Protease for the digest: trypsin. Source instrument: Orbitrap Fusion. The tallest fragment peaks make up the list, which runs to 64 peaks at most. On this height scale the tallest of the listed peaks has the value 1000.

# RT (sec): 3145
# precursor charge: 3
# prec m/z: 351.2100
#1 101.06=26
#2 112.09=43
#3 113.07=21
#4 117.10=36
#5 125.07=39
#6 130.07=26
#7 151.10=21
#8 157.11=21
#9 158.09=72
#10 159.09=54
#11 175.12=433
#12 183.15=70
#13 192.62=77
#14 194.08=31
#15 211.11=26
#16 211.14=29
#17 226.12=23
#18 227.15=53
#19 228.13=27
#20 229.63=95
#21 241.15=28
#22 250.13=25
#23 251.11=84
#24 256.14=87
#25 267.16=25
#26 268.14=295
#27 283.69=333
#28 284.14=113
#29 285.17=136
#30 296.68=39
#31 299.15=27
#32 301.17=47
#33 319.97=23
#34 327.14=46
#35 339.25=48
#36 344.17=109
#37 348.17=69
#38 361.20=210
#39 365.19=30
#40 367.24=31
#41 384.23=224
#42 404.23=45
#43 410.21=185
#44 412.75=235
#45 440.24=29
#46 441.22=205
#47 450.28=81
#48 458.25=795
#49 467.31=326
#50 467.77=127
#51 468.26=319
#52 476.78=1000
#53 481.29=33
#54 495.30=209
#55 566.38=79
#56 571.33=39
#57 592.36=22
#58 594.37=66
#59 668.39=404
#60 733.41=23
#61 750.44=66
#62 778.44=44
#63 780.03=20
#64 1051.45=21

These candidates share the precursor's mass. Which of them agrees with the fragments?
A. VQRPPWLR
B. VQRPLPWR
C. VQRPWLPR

B, namely VQRPLPWR. b and y ion matches: 10 for A, 14 for B and 10 for C.

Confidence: very strong, 99%
Peaks accounted for: 476.78 = y7++ | 458.25 = y3 | 175.12 = y1 | 668.39 = y5 | 468.26 = y7-NH3++ | 412.75 = y6++ | 384.23 = b3 | 361.20 = y2 | 495.30 = internal QRPL | 441.22 = y3-NH3 | 285.17 = internal QR | 284.14 = internal PW | 344.17 = y2-NH3 | 229.63 = y3++ | 256.14 = internal PW-CO | 566.38 = a5 | 192.62 = b3++ | 158.09 = y1-NH3 | 183.15 = internal PL-CO | 594.37 = b5 | 159.09 = imm. W | 404.23 = y6-NH3++ | 112.09 = imm. R-NH3 | 571.33 = y4 | 481.29 = b4 | 367.24 = internal RPL | 440.24 = y3-H2O | 211.14 = internal PL | 241.15 = b4++ | 228.13 = b2 | 211.11 = b2-NH3 | 157.11 = y1-H2O